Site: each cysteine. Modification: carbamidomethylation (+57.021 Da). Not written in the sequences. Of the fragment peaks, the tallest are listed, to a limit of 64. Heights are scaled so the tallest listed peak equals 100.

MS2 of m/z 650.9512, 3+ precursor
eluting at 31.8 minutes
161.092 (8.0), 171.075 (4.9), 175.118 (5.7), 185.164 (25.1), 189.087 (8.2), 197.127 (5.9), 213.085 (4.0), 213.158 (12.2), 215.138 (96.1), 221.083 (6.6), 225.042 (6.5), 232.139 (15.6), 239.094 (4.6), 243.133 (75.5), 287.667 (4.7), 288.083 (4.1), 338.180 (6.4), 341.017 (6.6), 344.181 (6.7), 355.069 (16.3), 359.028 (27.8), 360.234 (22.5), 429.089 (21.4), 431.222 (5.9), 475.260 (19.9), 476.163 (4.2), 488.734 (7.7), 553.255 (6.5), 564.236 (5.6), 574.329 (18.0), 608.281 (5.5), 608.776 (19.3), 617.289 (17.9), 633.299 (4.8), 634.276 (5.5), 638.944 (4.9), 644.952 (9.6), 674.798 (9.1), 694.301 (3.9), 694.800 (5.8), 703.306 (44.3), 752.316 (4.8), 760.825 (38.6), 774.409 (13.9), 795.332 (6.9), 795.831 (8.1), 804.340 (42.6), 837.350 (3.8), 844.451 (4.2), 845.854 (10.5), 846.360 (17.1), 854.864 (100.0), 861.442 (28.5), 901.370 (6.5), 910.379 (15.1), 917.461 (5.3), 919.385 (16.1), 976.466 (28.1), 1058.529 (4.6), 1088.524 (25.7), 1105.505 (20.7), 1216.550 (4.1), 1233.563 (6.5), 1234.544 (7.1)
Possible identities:
* LETSDGDQEDSAEVDKGR (99%)
Formula: C76H123N23O37
Error: -6.8 ppm
Share of listed intensity explained: 77%
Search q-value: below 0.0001
Neutral mass: 1949.832 Da
Stretches of unproven order: A12-E13
Peak labels:
* 175.118 = y1+
* 232.139 = y2+
* 360.234 = y3+
* 475.260 = y4+
* 574.329 = y5+
* 287.667 = y5++
* 774.409 = y7+
* 861.442 = y8+
* 976.466 = y9+
* 488.734 = y9++
* 1105.505 = y10+
* 553.255 = y10++
* 1233.563 = y11+
* 617.289 = y11++
* 674.798 = y12++
* 703.306 = y13++
* 760.825 = y14++
* 804.340 = y15++
* 854.864 = y16++
* 919.385 = y17++
* 243.133 = b2+
* 344.181 = b3+
* 1216.550 = y11-NH3+
* 608.281 = y11-H2O++
* 608.776 = y11-NH3++
* 694.301 = y13-H2O++
* 694.800 = y13-NH3++
* 752.316 = y14-NH3++
* 795.332 = y15-H2O++
* 795.831 = y15-NH3++
* 845.854 = y16-H2O++
* 910.379 = y17-H2O++
* 215.138 = a2+
* 644.952 = precursor-H2O+++
* 161.092 = internal-TS-CO
* 171.075 = internal-TS-H2O
* 189.087 = internal-TS
* 288.083 = internal-DGD
* 846.360 = y16-H2O++ 13C

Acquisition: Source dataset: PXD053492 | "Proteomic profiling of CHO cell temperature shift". The sample is from Cricetulus griseus. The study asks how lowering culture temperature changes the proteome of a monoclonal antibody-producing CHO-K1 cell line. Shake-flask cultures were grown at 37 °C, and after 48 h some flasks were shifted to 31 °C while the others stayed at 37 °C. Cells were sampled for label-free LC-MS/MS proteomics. Conditions of this sample: strain: CHO-K1 (monoclonal antibody producing); material: cells; medium: SFM-II; treatment: temperature shift to 31 °C. Protease: trypsin. The instrument was Orbitrap Eclipse, and the fragmentation method was HCD.